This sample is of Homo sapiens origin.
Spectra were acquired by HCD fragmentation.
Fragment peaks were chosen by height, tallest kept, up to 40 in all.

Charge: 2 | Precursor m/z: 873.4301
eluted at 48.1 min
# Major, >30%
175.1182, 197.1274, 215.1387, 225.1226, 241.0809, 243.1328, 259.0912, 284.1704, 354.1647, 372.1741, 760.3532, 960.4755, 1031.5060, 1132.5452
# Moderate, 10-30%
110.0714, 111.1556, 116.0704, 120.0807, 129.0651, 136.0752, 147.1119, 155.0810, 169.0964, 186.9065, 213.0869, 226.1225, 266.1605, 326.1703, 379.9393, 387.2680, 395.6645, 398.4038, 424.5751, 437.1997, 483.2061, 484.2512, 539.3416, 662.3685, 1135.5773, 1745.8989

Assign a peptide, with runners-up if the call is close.
1. ELEELTASLFEEAHK, very high, 99%

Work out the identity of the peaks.
1132.5452 y10+ | 215.1387 a2+ | 1031.5060 y9+ | 225.1226 b2-H2O+ | 960.4755 y8+ | 354.1647 b3-H2O+ | 259.0912 int EE | 243.1328 b2+ | 241.0809 int EE-H2O | 372.1741 b3+ | 760.3532 y6+ | 284.1704 y2+ | 483.2061 b4-H2O+ | 110.0714 Imm-H | 484.2512 y4+ | 266.1605 y2-H2O+ | 120.0807 Imm-F | 147.1119 y1+

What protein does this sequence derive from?
Guanine nucleotide exchange factor for Rab-3A (RAB3IL1, Q8TBN0), residues 110 to 124; the same sequence is also encoded elsewhere (other genes: 1).

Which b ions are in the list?
b2 and b3.

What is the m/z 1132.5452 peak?
What appears at m/z 1132.5452 is y10+, namely the last 10 residues (TASLFEEAHK), charge 1+.